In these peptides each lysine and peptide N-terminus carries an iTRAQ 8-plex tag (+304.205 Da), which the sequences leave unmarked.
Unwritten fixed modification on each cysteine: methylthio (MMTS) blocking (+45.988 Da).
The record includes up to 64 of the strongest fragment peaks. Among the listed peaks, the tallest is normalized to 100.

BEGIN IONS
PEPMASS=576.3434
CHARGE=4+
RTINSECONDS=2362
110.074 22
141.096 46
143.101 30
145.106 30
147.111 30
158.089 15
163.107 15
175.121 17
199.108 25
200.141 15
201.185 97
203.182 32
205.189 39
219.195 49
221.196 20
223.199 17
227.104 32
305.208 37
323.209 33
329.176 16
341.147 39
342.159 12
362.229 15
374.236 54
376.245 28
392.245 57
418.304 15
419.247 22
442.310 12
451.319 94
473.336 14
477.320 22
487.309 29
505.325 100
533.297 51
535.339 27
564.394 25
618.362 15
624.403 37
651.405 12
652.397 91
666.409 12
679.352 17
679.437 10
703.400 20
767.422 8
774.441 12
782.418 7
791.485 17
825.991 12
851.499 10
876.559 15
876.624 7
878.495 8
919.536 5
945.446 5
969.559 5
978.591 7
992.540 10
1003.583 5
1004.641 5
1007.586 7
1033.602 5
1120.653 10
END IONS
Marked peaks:
451.319	y(1)
442.310	y(2) 2+
535.339	y(4) 2+
825.991	y(9) 2+
392.245	b(1)
505.325	b(2)
652.397	b(3)
878.495	b(5)
992.540	b(6)
624.403	a(3)
341.147	int. PEN
Top candidate: SLFPENLQADKK
Certainty: near certain, 99%
PTMs: only the fixed ones
Precursor mass error: -0.7 ppm
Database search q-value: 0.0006
Protein's organism: Homo sapiens
Residues whose order the peaks leave open: P4-E5, L7-Q8, A9-D10

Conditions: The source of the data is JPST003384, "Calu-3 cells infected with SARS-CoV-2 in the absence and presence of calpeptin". Sample organism: Homo sapiens. Conditions of this sample: strain: Calu-3; material: cells. Proteins were digested with trypsin. Instrument used: TripleTOF 5600.